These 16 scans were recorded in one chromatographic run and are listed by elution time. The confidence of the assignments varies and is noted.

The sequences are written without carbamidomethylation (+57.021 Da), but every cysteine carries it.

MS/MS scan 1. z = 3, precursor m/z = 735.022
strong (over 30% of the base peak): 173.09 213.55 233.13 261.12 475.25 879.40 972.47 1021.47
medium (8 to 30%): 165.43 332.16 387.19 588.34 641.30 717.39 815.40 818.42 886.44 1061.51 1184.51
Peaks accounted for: none made
Rank 1: none found

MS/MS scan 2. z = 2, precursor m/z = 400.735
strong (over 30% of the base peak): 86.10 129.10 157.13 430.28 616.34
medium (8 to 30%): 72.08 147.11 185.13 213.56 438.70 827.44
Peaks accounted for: y(4) (430.28); y(6) +AD (616.34); b(2) +AI (185.13); a(2) (157.13); immonium L/I (86.10)
Rank 1: AIADLAAR
Certainty: 55%

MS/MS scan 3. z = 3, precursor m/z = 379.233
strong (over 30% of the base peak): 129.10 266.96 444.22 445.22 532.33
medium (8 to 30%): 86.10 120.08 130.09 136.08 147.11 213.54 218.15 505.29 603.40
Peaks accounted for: y(1) +K (147.11); y(2) +A (218.15); y(5) +TSV (505.29); b(4) (532.33); y(1)-H2O (129.10); y(1)-NH3 (130.09); immonium L/I (86.10); immonium Y (136.08)
Rank 1: LRVYVTSVAK
Certainty: 90%

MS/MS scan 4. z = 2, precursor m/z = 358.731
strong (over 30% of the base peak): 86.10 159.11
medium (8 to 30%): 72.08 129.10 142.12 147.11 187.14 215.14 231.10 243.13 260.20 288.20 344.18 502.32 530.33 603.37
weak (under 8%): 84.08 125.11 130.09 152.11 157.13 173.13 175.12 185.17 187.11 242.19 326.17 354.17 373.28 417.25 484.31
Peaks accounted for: none made
Rank 1: no confident match

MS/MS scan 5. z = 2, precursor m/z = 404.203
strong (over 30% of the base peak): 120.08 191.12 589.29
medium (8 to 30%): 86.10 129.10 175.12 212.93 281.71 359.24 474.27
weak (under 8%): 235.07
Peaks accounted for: y(1) +R (175.12); y(3) +AL (359.24); y(4) +D (474.27); y(5) +D (589.29); a(2) (191.12); immonium L/I (86.10); immonium F (120.08)
Rank 1: AFDDALR
Certainty: 99%

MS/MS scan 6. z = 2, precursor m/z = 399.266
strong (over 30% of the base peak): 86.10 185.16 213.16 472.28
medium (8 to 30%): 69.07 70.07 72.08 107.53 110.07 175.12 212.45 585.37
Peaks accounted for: y(1) +R (175.12); y(4) +PVT (472.28); y(5) +L (585.37); b(2) +VL (213.16); a(2) (185.16); immonium P (70.07); immonium V (72.08); immonium L/I (86.10)
Rank 1: VLLPVTR
Certainty: 55%
Runners-up: IVIPLSR (prob. 10%)

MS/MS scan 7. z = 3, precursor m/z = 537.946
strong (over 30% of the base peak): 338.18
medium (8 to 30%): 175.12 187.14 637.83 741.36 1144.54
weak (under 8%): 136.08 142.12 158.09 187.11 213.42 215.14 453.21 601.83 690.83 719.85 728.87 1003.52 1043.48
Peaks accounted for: y(1) +R (175.12); y(2) +Y (338.18); y(3) +D (453.21); b(2) +IT (215.14); b(8) (1003.52); b(10)++ +RD (637.83); y(1)-NH3 (158.09); y(10)-NH3++ (690.83); y(11)-NH3++ (741.36); a(2) (187.14); immonium Y (136.08)
Rank 1: ITELRNFERDYR
Certainty: 90%

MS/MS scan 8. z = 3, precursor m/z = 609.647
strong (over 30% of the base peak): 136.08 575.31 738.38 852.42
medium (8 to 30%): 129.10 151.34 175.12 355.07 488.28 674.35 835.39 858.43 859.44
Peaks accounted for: y(1) +R (175.12); y(4) +ALE (488.28); y(5) +S (575.31); y(6) +Y (738.38); y(7) +N (852.42); y(7)-NH3 (835.39); b(6)-H2O (674.35); immonium Y (136.08)
Rank 1: ELKAYSPSVNYSALER
Certainty: 90%

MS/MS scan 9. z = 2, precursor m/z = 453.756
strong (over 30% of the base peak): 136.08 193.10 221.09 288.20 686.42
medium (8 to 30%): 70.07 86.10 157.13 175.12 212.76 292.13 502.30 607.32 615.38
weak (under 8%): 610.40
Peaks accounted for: y(1) +R (175.12); y(2) +I (288.20); y(4) +VD (502.30); y(5) +L (615.38); y(6) +A (686.42); b(2) +GY (221.09); b(3) +A (292.13); a(2) (193.10); immonium L/I (86.10); immonium Y (136.08)
Rank 1: GYALVDIR
Certainty: 99%

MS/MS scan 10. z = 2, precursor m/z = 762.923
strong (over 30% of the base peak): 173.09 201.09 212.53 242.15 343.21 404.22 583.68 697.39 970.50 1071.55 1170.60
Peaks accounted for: none made
Rank 1: none found

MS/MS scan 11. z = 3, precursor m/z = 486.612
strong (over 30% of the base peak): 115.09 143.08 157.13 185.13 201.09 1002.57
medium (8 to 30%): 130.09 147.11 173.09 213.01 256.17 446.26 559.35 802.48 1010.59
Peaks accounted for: y(1) +K (147.11); b(2) +AA (143.08); y(1)-NH3 (130.09); a(2) (115.09)
Rank 1: AAQVANVIQYRPK
Certainty: 30%

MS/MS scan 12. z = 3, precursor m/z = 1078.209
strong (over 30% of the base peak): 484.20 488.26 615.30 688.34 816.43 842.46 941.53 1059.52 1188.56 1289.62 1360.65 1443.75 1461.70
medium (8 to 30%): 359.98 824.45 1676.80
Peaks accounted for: y(4) (488.26); y(6) +AE (688.34); y(7) +K (816.43); y(9) +GW (1059.52); y(10) +E (1188.56); y(11) +T (1289.62); y(12) +A (1360.65); y(13) +T (1461.70); y(15) +SQ (1676.80); b(6) (615.30); b(8) +KV (842.46); b(9) +V (941.53); b(14) (1443.75); b(5)-H2O (484.20); b(8)-H2O (824.45)
Rank 1: IDDGTLKVVSGQTEISQTATEGWKAENAQR
Certainty: 90%

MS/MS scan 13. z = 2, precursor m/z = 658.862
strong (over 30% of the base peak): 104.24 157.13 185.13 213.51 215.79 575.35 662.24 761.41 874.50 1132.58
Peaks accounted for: y(5) (575.35); y(7) +AD (761.41); y(8) +L (874.50); y(11) +SGN (1132.58); b(2) +IA (185.13); a(2) (157.13)
Rank 1: IASGNLADLISSR
Certainty: 90%

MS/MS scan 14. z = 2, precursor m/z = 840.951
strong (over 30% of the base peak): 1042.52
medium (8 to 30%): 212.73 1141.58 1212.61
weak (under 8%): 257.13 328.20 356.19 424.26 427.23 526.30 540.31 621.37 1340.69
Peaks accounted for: y(10) (1042.52); y(11) +V (1141.58); y(12) +A (1212.61); y(14) +GA (1340.69); b(7) (540.31); b(8)-H2O (621.37); internal-GGAA (257.13)
Rank 1: LGIGGAAVPAAADELAER
Certainty: 60%

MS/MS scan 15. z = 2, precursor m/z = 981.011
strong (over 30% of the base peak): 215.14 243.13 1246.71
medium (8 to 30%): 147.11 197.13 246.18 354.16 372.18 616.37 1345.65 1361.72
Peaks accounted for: y(1) +K (147.11); y(2) +V (246.18); y(6) (616.37); y(11) (1246.71); y(12) +D (1361.72); b(2) +EI (243.13); b(3) +E (372.18); b(11) (1345.65); b(3)-H2O (354.16); a(2) (215.14)
Rank 1: EIELDDPYEKIGAELVK
Certainty: 90%

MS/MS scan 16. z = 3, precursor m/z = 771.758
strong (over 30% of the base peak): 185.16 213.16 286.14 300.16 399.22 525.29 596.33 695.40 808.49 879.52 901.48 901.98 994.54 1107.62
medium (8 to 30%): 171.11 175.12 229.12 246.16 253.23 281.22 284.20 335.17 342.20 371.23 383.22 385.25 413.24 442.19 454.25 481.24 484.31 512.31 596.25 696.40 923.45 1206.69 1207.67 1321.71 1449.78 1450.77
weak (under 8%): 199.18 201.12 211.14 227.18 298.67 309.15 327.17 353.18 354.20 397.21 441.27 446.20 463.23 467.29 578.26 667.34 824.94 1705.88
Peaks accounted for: none made
Rank 1: unidentified

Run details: organism=Microbacterium sp. Sample conditions: strain: Viu2A. Protein digestion was performed with trypsin. The measurements were made on Q Exactive HF.